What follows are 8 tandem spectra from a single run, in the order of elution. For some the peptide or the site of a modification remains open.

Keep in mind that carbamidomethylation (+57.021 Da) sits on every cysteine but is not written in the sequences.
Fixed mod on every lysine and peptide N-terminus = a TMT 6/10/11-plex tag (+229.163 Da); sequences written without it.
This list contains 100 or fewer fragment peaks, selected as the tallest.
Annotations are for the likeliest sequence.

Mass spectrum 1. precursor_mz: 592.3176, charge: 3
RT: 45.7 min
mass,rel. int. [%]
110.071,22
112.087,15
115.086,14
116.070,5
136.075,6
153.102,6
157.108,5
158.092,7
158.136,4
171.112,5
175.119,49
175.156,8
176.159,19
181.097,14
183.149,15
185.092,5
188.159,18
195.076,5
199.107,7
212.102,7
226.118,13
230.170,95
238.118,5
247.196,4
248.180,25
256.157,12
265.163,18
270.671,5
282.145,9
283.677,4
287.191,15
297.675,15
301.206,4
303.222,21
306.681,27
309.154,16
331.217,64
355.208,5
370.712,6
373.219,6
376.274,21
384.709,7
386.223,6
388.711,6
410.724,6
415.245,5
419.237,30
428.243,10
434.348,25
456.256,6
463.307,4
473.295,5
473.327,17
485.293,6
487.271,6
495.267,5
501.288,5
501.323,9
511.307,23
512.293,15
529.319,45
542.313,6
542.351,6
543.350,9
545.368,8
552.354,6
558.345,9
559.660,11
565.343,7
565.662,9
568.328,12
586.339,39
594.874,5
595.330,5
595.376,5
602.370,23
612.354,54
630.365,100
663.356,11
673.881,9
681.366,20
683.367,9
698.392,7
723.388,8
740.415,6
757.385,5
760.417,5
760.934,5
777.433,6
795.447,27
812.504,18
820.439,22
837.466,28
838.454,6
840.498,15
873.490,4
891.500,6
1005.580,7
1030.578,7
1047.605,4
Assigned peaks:
175.119 → y1
265.163 → y4²⁺
331.217 → b1
529.319 → b3
630.365 → b4
840.498 → b6
157.108 → y1-H2O
158.092 → y1-NH3
415.245 → y3-NH3
512.293 → y4-NH3
256.157 → y4-H2O²⁺
306.681 → y5-H3PO4²⁺
740.415 → y6-H3PO4
370.712 → y6-H3PO4²⁺
837.466 → y7-H3PO4
419.237 → y7-H3PO4²⁺
673.881 → y12-H3PO4²⁺
511.307 → b3-H2O
612.354 → b4-H2O
1047.605 → b8-H2O
303.222 → a1
501.323 → a3
602.370 → a4
812.504 → a6
559.660 → precursor-H3PO4³⁺
355.208 → int PTR
112.087 → immonium R-NH3
230.170 → tag ion
Matches: {"TPTTPLPQT(ph)PTRR": "80%", "TPT(ph)TPLPQTPTRR": "10%", "T(ph)PTTPLPQTPTRR": "5%"}

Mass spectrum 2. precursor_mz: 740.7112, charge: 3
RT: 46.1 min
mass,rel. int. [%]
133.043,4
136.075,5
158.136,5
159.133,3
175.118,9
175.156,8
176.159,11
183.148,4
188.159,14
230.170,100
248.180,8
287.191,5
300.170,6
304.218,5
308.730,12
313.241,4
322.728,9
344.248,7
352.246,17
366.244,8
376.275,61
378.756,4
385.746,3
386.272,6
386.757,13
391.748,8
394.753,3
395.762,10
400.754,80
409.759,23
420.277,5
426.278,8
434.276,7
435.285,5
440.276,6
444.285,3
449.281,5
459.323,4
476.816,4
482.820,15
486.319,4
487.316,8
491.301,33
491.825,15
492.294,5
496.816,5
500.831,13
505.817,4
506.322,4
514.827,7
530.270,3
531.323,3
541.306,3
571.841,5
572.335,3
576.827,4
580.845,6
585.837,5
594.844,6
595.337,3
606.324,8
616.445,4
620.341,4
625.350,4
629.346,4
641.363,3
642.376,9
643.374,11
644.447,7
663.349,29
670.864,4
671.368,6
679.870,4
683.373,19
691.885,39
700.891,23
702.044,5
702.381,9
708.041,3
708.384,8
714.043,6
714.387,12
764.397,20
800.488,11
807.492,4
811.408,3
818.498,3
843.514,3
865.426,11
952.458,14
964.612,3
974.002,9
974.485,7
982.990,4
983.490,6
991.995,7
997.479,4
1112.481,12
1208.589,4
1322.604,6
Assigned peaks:
376.275 → y1
491.301 → y2
606.324 → y3
663.349 → y4
764.397 → y5
287.191 → b1
644.447 → b2
322.728 → b2²⁺
366.244 → b3²⁺
400.754 → b4-H3PO4²⁺
449.281 → b5-H3PO4²⁺
505.817 → b6-H3PO4²⁺
585.837 → b7-H3PO4²⁺
133.043 → immonium C(cam)
230.170 → tag ion
506.322 → b6-H3PO4²⁺ M+1
Matches: {"GKSS(ph)PICSTTGDDK": "90%"}
Explained intensity: 38%

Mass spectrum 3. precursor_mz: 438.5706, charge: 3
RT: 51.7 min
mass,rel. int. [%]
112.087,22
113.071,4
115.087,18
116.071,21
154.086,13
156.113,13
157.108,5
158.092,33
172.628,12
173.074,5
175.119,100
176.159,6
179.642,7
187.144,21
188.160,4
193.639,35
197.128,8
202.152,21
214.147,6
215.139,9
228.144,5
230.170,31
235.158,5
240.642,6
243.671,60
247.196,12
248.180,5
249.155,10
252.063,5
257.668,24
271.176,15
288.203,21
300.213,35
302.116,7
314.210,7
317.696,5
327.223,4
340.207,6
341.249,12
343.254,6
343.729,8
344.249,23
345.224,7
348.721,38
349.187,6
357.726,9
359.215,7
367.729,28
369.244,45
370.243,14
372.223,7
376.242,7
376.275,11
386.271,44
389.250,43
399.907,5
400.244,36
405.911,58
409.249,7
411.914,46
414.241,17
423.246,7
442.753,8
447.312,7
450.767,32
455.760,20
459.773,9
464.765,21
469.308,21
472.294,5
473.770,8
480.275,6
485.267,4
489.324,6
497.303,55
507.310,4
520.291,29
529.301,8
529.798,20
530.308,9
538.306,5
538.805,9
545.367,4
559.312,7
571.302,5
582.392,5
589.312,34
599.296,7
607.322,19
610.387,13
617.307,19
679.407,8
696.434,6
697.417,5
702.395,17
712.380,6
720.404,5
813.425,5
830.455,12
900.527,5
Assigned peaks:
175.119 → y1
288.203 → y2
389.250 → y3
520.291 → y4
386.271 → b1
193.639 → b1²⁺
257.668 → b2²⁺
314.210 → b3²⁺
157.108 → y1-H2O
158.092 → y1-NH3
271.176 → y2-NH3
372.223 → y3-NH3
589.312 → y5-H3PO4
702.395 → y6-H3PO4
830.455 → y7-H3PO4
497.303 → b2-NH3
249.155 → b2-NH3²⁺
610.387 → b3-NH3
696.434 → b4-H3PO4
348.721 → b4-H3PO4²⁺
414.241 → b5-H3PO4²⁺
464.765 → b6-H3PO4²⁺
405.911 → precursor-H3PO4³⁺
187.144 → int TL-CO
197.128 → int TL-H2O
215.139 → int TL
112.087 → immonium R-NH3
230.170 → tag ion
Matches: {"RQLS(ph)MTLR": "99%"}
Explained intensity: 46%

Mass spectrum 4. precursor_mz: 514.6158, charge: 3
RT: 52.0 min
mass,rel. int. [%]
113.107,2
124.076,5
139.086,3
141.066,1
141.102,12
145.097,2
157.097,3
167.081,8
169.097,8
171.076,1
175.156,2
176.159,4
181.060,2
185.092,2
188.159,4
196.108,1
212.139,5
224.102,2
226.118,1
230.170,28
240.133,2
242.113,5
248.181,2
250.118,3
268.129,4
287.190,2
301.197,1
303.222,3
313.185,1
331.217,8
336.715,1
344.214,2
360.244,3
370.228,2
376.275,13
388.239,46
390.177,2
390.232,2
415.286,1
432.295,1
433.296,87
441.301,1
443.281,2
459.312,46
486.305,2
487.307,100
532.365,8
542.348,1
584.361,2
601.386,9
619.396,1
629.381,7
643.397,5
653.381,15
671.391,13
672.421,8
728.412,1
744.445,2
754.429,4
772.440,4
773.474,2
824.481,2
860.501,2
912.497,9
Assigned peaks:
376.275 → y1
433.296 → y2
532.365 → y3
331.217 → b1
388.239 → b2
487.307 → b3
584.361 → b4
671.391 → b5
772.440 → b6
415.286 → y2-H2O
601.386 → y4-H3PO4
301.197 → y4-H3PO4²⁺
672.421 → y5-H3PO4
336.715 → y5-H3PO4²⁺
773.474 → y6-H3PO4
860.501 → y7-H3PO4
370.228 → b2-H2O
653.381 → b5-H2O
754.429 → b6-H2O
912.497 → b8-H3PO4
303.222 → a1
360.244 → a2
459.312 → a3
643.397 → a5
744.445 → a6
157.097 → int GV
167.081 → int PS-H2O
185.092 → int PS
230.170 → tag ion
Matches: {"TGVPSTAS(ph)VGK": "99%"}
Explained intensity: 82%

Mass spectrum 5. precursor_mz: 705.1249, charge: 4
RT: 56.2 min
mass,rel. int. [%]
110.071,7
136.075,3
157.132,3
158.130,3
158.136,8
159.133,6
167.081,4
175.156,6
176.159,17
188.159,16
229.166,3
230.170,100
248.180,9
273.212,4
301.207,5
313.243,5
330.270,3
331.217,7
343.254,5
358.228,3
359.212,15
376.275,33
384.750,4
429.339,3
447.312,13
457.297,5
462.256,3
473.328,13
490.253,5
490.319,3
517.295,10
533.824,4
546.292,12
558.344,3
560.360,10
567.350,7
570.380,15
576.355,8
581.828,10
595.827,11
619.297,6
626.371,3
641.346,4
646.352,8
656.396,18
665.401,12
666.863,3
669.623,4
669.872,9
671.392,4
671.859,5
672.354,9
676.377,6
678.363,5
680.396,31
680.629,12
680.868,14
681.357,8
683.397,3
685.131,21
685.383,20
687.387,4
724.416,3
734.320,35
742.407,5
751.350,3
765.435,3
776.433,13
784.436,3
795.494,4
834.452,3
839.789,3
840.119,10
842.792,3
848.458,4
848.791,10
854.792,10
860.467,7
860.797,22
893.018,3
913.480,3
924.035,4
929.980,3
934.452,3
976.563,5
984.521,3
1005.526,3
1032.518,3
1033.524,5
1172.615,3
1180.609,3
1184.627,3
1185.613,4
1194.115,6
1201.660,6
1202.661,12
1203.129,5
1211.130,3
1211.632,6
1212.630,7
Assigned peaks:
376.275 → y1
447.312 → y2
576.355 → y3
776.433 → y5
567.350 → y6²⁺
680.396 → y8²⁺
359.212 → b1
490.253 → b2
619.297 → b3
734.320 → b4
546.292 → b5²⁺
595.827 → b6²⁺
646.352 → b7²⁺
681.357 → b11³⁺
558.344 → y3-H2O
687.387 → y4-H2O
671.392 → y8-H2O²⁺
765.435 → y10-H3PO4²⁺
680.868 → b8-H3PO4²⁺
1172.615 → b15-H3PO4²⁺
331.217 → a1
462.256 → a2
680.629 → precursor-H3PO4⁴⁺
784.436 → int PEKAE
913.480 → int PEKAEE
230.170 → tag ion
Matches: {"EMEDKVTS(ph)PEKAEEAK": "95%"}
Explained intensity: 43%

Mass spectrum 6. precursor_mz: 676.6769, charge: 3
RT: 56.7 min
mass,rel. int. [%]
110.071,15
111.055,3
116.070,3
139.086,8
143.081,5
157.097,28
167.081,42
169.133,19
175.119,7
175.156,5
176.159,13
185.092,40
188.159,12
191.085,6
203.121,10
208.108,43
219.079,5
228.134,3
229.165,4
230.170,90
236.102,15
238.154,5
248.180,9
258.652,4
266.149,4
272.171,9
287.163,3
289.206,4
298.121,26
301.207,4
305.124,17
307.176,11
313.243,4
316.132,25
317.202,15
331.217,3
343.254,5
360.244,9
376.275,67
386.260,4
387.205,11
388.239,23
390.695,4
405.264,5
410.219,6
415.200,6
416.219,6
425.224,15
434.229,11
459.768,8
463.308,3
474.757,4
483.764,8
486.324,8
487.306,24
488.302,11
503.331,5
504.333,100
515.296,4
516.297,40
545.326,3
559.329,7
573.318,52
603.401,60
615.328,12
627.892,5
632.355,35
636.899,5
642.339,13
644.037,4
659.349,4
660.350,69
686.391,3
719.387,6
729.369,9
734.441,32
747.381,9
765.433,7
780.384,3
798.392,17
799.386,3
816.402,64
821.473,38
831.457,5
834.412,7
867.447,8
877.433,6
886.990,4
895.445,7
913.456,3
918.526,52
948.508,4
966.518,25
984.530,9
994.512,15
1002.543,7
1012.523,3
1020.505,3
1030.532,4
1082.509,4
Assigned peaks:
376.275 → y1
504.333 → y2
603.401 → y3
734.441 → y4
821.473 → y5
918.526 → y6
459.768 → y6²⁺
317.202 → b1
388.239 → b2
516.297 → b3
573.318 → b4
660.350 → b5
747.381 → b6
486.324 → y2-H2O
487.306 → y2-NH3
642.339 → b5-H2O
729.369 → b6-H2O
816.402 → b7-H3PO4
913.456 → b8-H3PO4
1012.523 → b9-H3PO4
289.206 → a1
360.244 → a2
488.302 → a3
545.326 → a4
632.355 → a5
719.387 → a6
157.097 → int PS-CO
167.081 → int PS-H2O
185.092 → int PS
191.085 → int SM-CO
219.079 → int SM
228.134 → int VQ
298.121 → int PSM-H2O
316.132 → int PSM
415.200 → int VPSM
230.170 → tag ion
Matches: {"SAQGSSS(ph)PVPSMVQK": "98%"}
Explained intensity: 67%

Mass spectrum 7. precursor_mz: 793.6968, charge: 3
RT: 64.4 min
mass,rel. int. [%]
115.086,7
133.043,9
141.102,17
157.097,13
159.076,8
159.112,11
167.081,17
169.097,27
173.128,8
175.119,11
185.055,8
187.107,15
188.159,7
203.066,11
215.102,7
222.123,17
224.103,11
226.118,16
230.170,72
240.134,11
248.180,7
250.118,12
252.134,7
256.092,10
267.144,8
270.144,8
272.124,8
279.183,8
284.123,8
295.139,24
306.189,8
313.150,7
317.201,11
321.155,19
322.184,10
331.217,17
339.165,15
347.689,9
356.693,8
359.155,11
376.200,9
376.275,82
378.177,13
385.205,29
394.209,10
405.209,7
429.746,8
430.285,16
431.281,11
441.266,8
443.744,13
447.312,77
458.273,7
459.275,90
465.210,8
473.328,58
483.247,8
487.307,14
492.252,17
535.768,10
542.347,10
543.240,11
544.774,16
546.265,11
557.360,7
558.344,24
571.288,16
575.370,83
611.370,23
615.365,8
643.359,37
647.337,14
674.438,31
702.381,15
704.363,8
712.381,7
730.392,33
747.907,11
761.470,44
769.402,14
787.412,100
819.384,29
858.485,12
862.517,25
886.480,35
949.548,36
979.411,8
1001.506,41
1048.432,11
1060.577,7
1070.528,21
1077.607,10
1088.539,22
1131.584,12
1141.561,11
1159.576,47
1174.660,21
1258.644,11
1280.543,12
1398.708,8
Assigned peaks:
376.275 → y1
473.328 → y2
317.201 → b1
430.285 → b2
487.307 → b3
647.337 → b4
704.363 → b5
819.384 → b6
979.411 → b7
1280.543 → b10
542.347 → y3-H3PO4
702.381 → y4-H3PO4
1048.432 → b8-H2O
133.043 → immonium C(cam)
230.170 → tag ion
Matches: {"SIGCGDCSVDVTVCS(ph)PK": "90%"}
Explained intensity: 19%

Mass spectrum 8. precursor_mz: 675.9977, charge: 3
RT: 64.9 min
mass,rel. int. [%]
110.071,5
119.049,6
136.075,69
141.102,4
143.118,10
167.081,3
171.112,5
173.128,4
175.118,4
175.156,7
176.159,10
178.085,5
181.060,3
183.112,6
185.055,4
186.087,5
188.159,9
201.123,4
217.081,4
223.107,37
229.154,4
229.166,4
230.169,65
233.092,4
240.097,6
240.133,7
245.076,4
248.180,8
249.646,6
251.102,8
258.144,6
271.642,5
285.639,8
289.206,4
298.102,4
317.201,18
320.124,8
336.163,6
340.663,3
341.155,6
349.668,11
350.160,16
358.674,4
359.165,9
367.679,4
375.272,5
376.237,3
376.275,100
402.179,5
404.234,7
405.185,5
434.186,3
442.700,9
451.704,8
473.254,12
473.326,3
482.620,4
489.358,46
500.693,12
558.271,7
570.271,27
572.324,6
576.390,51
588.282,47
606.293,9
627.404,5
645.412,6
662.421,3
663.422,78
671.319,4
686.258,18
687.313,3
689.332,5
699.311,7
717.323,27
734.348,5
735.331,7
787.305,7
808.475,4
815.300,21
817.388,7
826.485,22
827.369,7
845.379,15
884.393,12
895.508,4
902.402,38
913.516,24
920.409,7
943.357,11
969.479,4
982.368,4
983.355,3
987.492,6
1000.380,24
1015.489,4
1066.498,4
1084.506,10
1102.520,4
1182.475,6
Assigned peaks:
376.275 → y1
489.358 → y2
576.390 → y3
663.422 → y4
826.485 → y5
913.516 → y6
317.201 → b1
404.234 → b2
686.258 → b4
815.300 → b5
943.357 → b6
1000.380 → b7
645.412 → y4-H2O
808.475 → y5-H2O
895.508 → y6-H2O
473.254 → b3-H3PO4
588.282 → b4-H3PO4
717.323 → b5-H3PO4
845.379 → b6-H3PO4
902.402 → b7-H3PO4
982.368 → b7-H2O
983.355 → b7-NH3
1015.489 → b8-H3PO4
1102.520 → b9-H3PO4
1182.475 → b9-H2O
289.206 → a1
376.237 → a2
787.305 → a5
143.118 → int GL-CO
171.112 → int GL
173.128 → int LS-CO
183.112 → int LS-H2O
186.087 → int QG
201.123 → int LS
217.081 → int DE-CO
223.107 → int SY-CO
233.092 → int SY-H2O
240.133 → int GLS-H2O
245.076 → int DE
251.102 → int SY
258.144 → int GLS
136.075 → immonium Y
230.169 → tag ion
Matches: {"SSS(ph)DEQGLSYSSLK": "95%"}
Explained intensity: 69%

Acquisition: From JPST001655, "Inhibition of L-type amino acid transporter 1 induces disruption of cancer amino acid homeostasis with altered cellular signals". The origin of the sample is Homo sapiens. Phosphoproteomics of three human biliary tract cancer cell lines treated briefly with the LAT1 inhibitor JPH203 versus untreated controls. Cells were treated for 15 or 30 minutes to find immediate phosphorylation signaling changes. Experimental condition: material: biliary tract cancer cells; strain: KKU-100; time: 30 min; extract: Fe(III)-IMAC phosphopeptide enrichment. Cleavage enzyme: trypsin. Acquisition instrument: Q Exactive.